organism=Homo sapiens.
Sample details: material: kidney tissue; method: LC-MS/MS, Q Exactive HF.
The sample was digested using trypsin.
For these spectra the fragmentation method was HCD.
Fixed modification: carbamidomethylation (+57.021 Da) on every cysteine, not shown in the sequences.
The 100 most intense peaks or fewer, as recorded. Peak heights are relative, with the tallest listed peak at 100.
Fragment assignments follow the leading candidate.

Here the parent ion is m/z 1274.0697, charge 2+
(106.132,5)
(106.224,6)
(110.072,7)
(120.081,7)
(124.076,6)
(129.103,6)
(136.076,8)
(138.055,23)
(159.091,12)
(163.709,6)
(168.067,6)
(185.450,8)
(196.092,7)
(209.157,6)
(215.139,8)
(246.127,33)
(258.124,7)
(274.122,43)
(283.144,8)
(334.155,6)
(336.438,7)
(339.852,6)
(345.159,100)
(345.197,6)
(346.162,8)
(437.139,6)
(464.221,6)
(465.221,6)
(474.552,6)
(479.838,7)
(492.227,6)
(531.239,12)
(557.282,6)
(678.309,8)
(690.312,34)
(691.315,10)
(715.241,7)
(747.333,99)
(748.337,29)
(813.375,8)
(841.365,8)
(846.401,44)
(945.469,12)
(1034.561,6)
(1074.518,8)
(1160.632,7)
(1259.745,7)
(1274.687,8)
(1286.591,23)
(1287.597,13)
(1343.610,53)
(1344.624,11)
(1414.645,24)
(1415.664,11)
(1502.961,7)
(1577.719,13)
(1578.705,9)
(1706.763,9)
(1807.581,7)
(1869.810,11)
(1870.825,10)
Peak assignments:
y4: 464.221
y6: 690.312
y7: 747.333
y8: 846.401
y9: 945.469
y10: 1074.518
y12: 1286.591
y13: 1343.610
y14: 1414.645
y15: 1577.719
y16: 1706.763
y17: 1869.810
b2: 274.122
b3: 345.159
b4: 531.239
b5: 678.309
b6: 841.365
y1-H2O: 129.103
a2: 246.127
a6: 813.375
internal-AW: 258.124
internal-WF: 334.155
immonium F: 120.081
immonium Y: 136.076
immonium W: 159.091
b3 isotope: 346.162
y6 isotope: 691.315
y7 isotope: 748.337
y12 isotope: 1287.597
y13 isotope: 1344.624
y17 isotope: 1870.825
Top candidate: CLAWFYEYAGPDEVVGPEGMEK (99%)
Modified residues: only the fixed ones
Chemical formula: C116H163N25O36S2
Monoisotopic mass: 2546.1134 Da
Precursor error: +4.5 ppm
Share of listed intensity explained: 75%
Bonds covered: 15 of 21
Protein match: DCN1-like protein 5 (DCUN1D5, Q9BTE7)
Position in protein: 51-72
Organism: Homo sapiens